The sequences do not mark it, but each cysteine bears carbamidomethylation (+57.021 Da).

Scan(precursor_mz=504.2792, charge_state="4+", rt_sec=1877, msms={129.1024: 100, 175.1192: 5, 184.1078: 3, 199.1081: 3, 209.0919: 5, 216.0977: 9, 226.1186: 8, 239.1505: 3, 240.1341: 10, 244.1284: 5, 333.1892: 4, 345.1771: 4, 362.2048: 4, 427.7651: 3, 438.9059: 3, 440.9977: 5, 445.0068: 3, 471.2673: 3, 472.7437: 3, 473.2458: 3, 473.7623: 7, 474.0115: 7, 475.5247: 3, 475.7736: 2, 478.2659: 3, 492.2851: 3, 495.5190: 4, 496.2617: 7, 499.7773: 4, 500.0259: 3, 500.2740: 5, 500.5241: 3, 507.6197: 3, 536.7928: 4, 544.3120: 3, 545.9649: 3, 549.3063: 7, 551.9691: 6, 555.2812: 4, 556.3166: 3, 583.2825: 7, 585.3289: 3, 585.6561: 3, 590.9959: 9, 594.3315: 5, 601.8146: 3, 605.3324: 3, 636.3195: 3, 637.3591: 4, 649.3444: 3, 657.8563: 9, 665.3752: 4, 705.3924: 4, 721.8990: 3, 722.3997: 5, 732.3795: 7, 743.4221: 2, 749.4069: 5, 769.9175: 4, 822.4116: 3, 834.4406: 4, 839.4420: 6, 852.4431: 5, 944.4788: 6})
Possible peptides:
- DKTNIKIEKPDRVDQKS | firm
Matched intensity: 27% | Bonds covered: 9 of 16 | From protein: Uncharacterized protein LOC113496134 (LOC113496134, A0A7E5VRY9) | Location: 930-946 | Taxon: Trichoplusia ni | Measured neutral mass: 2013.088 Da
Labelled peaks:
| m/z | ion |
|---|---|
| 226.12 | b2-H2O |
| 244.13 | b2 |
| 345.18 | b3 |
| 362.20 | y3 |
| 438.91 | y11+++ |
| 472.74 | y8++ |
| 473.25 | y8++ iso1 |
| 475.52 | y16++++ |
| 475.77 | y16++++ iso1 |
| 499.78 | parent-H2O++++ |
| 500.03 | parent-NH3++++ |
| 500.27 | parent-NH3++++ iso1 |
| 500.52 | parent-NH3++++ iso2 |
| 536.79 | y9++ |
| 555.28 | b5-NH3 |
| 583.28 | internal PDRVD |
| 591.00 | y15+++ |
| 594.33 | b15+++ |
| 649.34 | y11-NH3++ |
| 657.86 | y11++ |
| 721.90 | y12++ |
| 722.40 | y12++ iso1 |
| 944.48 | y8 |

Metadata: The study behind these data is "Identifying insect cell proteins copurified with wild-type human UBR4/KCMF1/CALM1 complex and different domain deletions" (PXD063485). This sample is of Trichoplusia ni origin. Conditions of this sample: strain: High Five cells; material: purified recombinant human UBR4/KCMF1/CALM1 complex with copurified insect proteins; extract: HisTrap affinity and size-exclusion purification. Enzyme: Asp-N. The measurements used Orbitrap Exploris 480 as the mass spectrometer and HCD for fragmentation.